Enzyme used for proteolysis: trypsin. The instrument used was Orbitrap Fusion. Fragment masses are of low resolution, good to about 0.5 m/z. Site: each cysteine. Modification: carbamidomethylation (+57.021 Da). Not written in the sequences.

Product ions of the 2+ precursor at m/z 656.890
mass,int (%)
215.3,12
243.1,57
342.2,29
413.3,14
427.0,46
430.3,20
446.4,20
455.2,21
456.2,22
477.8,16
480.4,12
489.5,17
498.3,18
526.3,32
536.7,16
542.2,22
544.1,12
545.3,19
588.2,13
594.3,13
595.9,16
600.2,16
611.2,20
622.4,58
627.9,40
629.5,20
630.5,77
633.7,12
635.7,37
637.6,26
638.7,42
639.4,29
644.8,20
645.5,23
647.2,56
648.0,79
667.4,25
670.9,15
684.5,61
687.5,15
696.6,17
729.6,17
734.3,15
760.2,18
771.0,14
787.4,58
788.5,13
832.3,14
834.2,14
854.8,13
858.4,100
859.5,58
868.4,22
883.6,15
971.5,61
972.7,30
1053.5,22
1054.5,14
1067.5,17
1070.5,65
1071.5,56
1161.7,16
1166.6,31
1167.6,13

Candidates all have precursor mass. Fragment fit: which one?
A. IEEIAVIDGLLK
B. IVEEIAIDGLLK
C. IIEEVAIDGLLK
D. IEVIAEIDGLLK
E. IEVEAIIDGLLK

The answer is D, IEVIAEIDGLLK.

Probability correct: 0.99
Fragment ions:
430.3  y4
545.3  y5
787.4  y7
858.4  y8
971.5  y9
1070.5  y10
243.1  b2
342.2  b3
455.2  b4
526.3  b5
1053.5  b10
1166.6  b11
498.3  a5
648.0  precursor-H2O²⁺
788.5  y7 M+1
859.5  y8 M+1
972.7  y9 M+1
1054.5  b10 M+1
1071.5  y10 M+1
1167.6  b11 M+1